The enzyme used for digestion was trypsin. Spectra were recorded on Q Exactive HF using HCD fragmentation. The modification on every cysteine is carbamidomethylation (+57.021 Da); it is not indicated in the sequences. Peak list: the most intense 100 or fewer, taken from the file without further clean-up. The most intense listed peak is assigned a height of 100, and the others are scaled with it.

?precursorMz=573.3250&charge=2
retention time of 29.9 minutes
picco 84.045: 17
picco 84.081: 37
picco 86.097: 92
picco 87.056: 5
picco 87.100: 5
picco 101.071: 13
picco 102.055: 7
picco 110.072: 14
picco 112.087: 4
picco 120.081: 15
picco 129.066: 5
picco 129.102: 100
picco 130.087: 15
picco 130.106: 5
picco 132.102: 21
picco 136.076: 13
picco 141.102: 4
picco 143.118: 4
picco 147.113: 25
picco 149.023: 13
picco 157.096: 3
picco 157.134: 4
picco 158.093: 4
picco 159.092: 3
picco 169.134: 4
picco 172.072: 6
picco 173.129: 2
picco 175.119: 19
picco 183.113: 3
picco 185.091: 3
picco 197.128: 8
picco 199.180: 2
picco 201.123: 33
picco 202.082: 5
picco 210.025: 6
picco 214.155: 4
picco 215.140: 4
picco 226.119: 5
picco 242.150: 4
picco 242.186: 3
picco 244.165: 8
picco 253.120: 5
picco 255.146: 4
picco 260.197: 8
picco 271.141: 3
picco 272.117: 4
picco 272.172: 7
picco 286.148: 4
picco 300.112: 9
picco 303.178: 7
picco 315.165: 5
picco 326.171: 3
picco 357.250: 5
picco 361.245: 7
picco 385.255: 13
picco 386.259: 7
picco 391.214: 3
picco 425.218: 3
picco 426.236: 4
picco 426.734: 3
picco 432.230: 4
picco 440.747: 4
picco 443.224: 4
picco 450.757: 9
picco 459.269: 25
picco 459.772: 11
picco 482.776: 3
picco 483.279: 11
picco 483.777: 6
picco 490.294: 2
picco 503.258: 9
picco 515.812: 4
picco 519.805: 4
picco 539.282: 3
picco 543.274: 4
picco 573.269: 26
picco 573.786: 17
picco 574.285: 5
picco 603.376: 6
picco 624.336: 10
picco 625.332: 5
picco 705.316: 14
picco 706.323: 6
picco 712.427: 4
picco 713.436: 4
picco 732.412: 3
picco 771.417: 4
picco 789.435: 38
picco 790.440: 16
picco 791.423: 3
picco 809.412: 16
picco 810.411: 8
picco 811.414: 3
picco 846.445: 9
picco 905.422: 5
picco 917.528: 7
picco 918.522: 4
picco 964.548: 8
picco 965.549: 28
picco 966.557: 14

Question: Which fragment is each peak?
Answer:
- y1 +K, 147.113
- y2 +L, 260.197
- y3 +T, 361.245
- y5 +IE, 603.376
- y6 +E, 732.412
- y7 +G, 789.435
- y8 +K, 917.528
- y8^2+, 459.269
- y9^2+ +L, 515.812
- b5, 543.274
- y1-H2O, 129.102
- y1-NH3, 130.087
- y2-H2O, 242.186
- y8-NH3^2+, 450.757
- a2, 201.123
- internal KGE, 315.165
- imm. E-H2O, 84.045
- imm. K-NH3, 84.081
- imm. L/I, 86.097
- imm. E, 102.055
- imm. L/I 13C, 87.100
- y1-H2O 13C, 130.106
- y8^2+ 13C, 459.772
- y7 13C, 790.440

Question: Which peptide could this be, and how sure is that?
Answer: DLKGEIETLK, confident, 99%

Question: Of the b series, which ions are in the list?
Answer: b5.

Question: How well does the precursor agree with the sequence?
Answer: The calculated value is m/z 573.3243, and the resulting error is +1.3 ppm.

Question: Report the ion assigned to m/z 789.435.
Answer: Peak m/z 789.435 -> y7: the last 7 residues (GEIETLK), charge 1+.